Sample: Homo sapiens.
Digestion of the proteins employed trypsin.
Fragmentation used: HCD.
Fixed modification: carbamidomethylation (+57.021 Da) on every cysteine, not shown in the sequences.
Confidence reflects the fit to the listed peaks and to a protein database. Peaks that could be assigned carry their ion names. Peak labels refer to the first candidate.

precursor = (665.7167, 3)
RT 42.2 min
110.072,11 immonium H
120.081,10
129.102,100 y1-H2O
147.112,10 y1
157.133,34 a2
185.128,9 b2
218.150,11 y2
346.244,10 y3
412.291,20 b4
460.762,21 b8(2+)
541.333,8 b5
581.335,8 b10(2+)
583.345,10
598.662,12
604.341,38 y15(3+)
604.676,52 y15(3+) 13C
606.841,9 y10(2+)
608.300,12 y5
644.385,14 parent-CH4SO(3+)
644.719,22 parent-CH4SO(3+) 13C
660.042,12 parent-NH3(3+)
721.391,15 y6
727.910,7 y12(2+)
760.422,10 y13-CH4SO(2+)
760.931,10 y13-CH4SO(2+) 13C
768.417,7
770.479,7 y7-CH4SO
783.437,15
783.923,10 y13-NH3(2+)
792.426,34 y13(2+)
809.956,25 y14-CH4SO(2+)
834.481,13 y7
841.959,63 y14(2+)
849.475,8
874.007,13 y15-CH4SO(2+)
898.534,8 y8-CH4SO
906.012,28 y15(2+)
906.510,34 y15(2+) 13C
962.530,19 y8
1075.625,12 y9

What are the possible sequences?
1. ALKVEIEHLQLLM[+15.9949]DKAK	99%